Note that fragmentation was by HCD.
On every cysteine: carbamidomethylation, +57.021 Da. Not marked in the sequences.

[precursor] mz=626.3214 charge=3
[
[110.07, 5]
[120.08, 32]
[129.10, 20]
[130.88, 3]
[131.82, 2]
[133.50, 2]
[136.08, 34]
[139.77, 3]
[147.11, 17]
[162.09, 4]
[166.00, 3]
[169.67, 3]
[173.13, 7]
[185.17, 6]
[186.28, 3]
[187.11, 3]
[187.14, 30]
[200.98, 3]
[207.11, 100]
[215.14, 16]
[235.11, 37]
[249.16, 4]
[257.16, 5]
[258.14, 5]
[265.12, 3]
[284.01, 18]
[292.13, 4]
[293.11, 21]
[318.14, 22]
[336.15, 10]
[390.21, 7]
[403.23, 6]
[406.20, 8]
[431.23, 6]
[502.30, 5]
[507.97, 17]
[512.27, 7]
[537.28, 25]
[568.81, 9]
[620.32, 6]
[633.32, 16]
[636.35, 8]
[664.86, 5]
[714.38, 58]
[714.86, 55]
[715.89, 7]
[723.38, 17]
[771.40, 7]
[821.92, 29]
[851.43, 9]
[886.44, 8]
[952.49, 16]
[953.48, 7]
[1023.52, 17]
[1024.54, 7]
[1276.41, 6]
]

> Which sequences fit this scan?
- SFTLYELATHPDVQQK (99%)

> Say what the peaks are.
110.07 [Imm-H]; 120.08 [Imm-F]; 129.10 [y(1)-H2O]; 136.08 [Imm-Y]; 147.11 [y(1)]; 187.14 [internal-TL-CO]; 207.11 [a(2)]; 215.14 [internal-TL]; 235.11 [b(2)]; 257.16 [y(2)-H2O]; 258.14 [y(2)-NH3]; 265.12 [internal-YE-CO]; 293.11 [internal-YE]; 318.14 [b(3)-H2O]; 336.15 [b(3)]; 403.23 [y(3)]; 406.20 [internal-LYE]; 431.23 [b(4)-H2O]; 502.30 [y(4)]; 512.27 [y(9)^2]; 568.81 [y(10)^2]; 620.32 [parent-H2O^3]; 633.32 [y(11)^2]; 714.38 [y(6)]; 714.86 [y(12)^2]; 771.40 [y(13)^2]; 821.92 [y(14)^2]; 851.43 [y(7)]; 886.44 [y(15)-H2O^2]; 952.49 [y(8)]; 1023.52 [y(9)]

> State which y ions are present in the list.
y1, y3, y4, y6, y7, y8, y9, y10, y11, y12, y13 and y14.

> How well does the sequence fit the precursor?
Error +3.0 ppm vs. calculated m/z 626.3195.

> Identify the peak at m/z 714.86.
The peak at m/z 714.86 belongs to y(12)^2, i.e. the last 12 residues (YELATHPDVQQK), charge 2+.